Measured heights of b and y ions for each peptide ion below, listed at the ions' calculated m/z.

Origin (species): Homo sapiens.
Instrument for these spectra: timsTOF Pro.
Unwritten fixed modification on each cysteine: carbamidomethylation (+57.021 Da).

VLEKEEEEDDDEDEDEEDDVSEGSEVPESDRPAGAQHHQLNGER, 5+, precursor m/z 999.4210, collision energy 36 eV
588.31; 741 <y5> / 599.34; 690 <b5> / 666.28; 453 <b11 2+> / 728.38; 518 <b6> / 730.80; 1000 <b12 2+> /
852.83; 712 <b14 2+> / 853.43; 353 <y7> / 857.43; 518 <b7> / 910.35; 813 <b15 2+> / 986.47; 676 <b8> /
999.98; 281 <y18 2+> / 1039.39; 410 <b17 2+> / 1154.42; 511 <b19 2+> / 1203.95; 676 <b20 2+> / 1340.50; 453 <b23 2+>

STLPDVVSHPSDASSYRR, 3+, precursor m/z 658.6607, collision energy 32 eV
519.75; 664 <y9 2+> / 631.80; 1000 <y11 2+> / 681.33; 235 <y12 2+> / 739.38; 689 <y6> / 836.91; 605 <y15 2+> /
893.45; 555 <y16 2+>

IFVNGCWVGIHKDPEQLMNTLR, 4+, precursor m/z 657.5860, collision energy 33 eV
261.16; 435 <b2> / 360.23; 918 <b3> / 389.25; 354 <y3> / 438.24; 694 <y7 2+> / 503.29; 932 <y4> /
551.29; 544 <y9 2+> / 634.33; 979 <y5> / 672.85; 422 <y11 2+> / 741.38; 510 <y12 2+> / 747.42; 1000 <y6> /
826.43; 347 <y14 2+> / 875.48; 68 <y7> / 875.97; 966 <y15 2+> / 876.93; 476 <b15 2+> / 877.40; 326 <b7> /
969.01; 599 <y16 2+> / 1004.52; 456 <y8> / 1049.02; 333 <y17 2+> / 1063.02; 469 <b18 2+> / 1077.53; 946 <y18 2+> /
1101.57; 333 <y9> / 1216.60; 68 <y10> / 1344.69; 184 <y11>

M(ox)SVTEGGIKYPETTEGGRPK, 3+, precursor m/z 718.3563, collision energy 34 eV
235.07; 280 <b2> / 334.14; 1000 <b3> / 435.19; 509 <b4> / 457.29; 600 <y4> / 514.31; 120 <y5> /
536.28; 875 <y10 2+> / 541.76; 623 <b10 2+> / 564.23; 383 <b5> / 617.81; 554 <y11 2+> / 643.35; 366 <y6> /
654.81; 606 <b12 2+> / 678.28; 292 <b7> / 681.85; 526 <y12 2+> / 744.40; 491 <y7> / 795.42; 457 <y15 2+> /
845.45; 514 <y8> / 859.94; 354 <y16 2+> / 910.46; 726 <y17 2+> / 960.00; 457 <y18 2+> / 974.49; 360 <y9> /
1003.51; 446 <y19 2+> / 1071.54; 194 <y10>

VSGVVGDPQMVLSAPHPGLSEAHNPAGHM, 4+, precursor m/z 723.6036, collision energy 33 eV
244.13; 482 <b3> / 287.12; 608 <y2> / 343.20; 762 <b4> / 344.14; 755 <y3> / 382.17; 406 <y7 2+> /
442.27; 951 <b5> / 482.21; 545 <y9 2+> / 499.29; 63 <b6> / 512.23; 671 <y5> / 614.31; 322 <b7> /
626.27; 399 <y6> / 659.30; 686 <y13 2+> / 711.37; 322 <b8> / 727.83; 1000 <y14 2+> / 776.36; 846 <y15 2+> /
811.88; 608 <y16 2+> / 834.37; 720 <y8> / 839.43; 671 <b9> / 855.39; 818 <y17 2+> / 911.94; 573 <y18 2+> /
961.47; 602 <y19 2+> / 970.47; 434 <b10> / 1026.99; 482 <y20 2+> / 1139.55; 259 <y22 2+> / 1317.60; 294 <y13>

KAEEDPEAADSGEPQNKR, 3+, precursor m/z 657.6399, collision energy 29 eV
329.18; 757 <b3> / 417.26; 338 <y3> / 458.24; 625 <y8 2+> / 515.75; 809 <y9 2+> / 545.32; 500 <y4> /
551.27; 846 <y10 2+> / 573.25; 198 <b5> / 586.79; 934 <y11 2+> / 642.37; 684 <y5> / 670.30; 1000 <b6> /
699.83; 603 <y13 2+> / 799.35; 434 <b7> / 828.43; 412 <y7> / 870.38; 228 <b8> / 886.39; 529 <y16 2+> /
915.46; 419 <y8> / 921.91; 868 <y17 2+> / 1056.45; 353 <b10>

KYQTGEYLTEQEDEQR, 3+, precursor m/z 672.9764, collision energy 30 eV
338.65; 897 <y5 2+> / 517.72; 574 <y8 2+> / 542.77; 551 <b9 2+> / 547.25; 463 <y4> / 676.29; 463 <y5> /
707.34; 294 <b6> / 804.35; 1000 <y6> / 870.40; 338 <b7> / 933.39; 169 <y7> / 983.48; 331 <b8> /
1084.53; 309 <b9>

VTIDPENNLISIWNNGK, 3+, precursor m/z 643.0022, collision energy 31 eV
201.12; 733 <b2> / 318.18; 167 <y3> / 429.23; 467 <b4> / 432.22; 683 <y4> / 526.29; 558 <b5> /
618.30; 758 <y5> / 655.33; 642 <b6> / 731.38; 833 <y6> / 749.89; 983 <y13 2+> / 769.37; 500 <b7> /
807.40; 108 <y14 2+> / 818.42; 642 <y7> / 883.42; 325 <b8> / 931.50; 1000 <y8> / 996.50; 550 <b9> /
1109.58; 917 <b10>

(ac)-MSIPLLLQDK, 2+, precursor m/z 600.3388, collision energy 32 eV
261.09; 542 <b2> / 374.17; 154 <b3> / 729.45; 286 <y6> / 810.48; 267 <b7> / 826.50; 1000 <y7> /
939.59; 147 <y8>

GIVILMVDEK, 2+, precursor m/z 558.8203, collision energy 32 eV
270.18; 676 <b3> / 276.16; 777 <y2> / 383.27; 426 <b4> / 391.18; 216 <y3> / 490.25; 581 <y4> /
496.35; 338 <b5> / 621.29; 1000 <y5> / 734.38; 602 <y6> / 847.46; 655 <y7> / 946.53; 284 <y8>

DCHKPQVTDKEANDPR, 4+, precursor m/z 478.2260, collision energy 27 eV
272.17; 1000 <y2> / 413.12; 447 <b3> / 472.73; 660 <y8 2+> / 501.24; 251 <y4> / 541.22; 371 <b4> /
541.24; 308 <b9 2+> / 572.28; 503 <y5> / 701.32; 365 <y6> / 766.33; 258 <b6> / 865.40; 314 <b7> /
1045.49; 333 <y9>

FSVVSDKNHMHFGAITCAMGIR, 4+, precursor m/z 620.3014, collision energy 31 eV
235.11; 284 <b2> / 274.15; 169 <y5 2+> / 334.18; 270 <b3> / 345.22; 317 <y3> / 354.17; 439 <y6 2+> /
433.24; 349 <b4> / 476.26; 1000 <y4> / 520.28; 187 <b5> / 547.30; 834 <y5> / 598.80; 288 <y11 2+> /
641.80; 349 <b11 2+> / 707.33; 482 <y6> / 743.85; 313 <b13 2+> / 779.37; 622 <b14 2+> / 808.38; 446 <y7> /
835.91; 331 <b15 2+> / 877.44; 388 <b8> / 921.46; 227 <y8> / 922.45; 327 <y16 2+> / 966.45; 255 <b17 2+> /
979.96; 216 <y17 2+> / 1014.50; 212 <b9> / 1196.59; 76 <y11>

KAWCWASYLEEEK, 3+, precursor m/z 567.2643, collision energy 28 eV
386.22; 434 <b3> / 405.20; 1000 <y3> / 405.70; 574 <y6 2+> / 449.21; 885 <y7 2+> / 534.24; 606 <y4> /
546.25; 647 <b4> / 647.32; 754 <y5> / 712.82; 558 <b11 2+> / 732.33; 156 <b5> / 803.37; 459 <b6> /
810.39; 754 <y6> / 890.40; 713 <b7> / 897.42; 976 <y7> / 968.46; 558 <y8> / 1053.46; 295 <b8>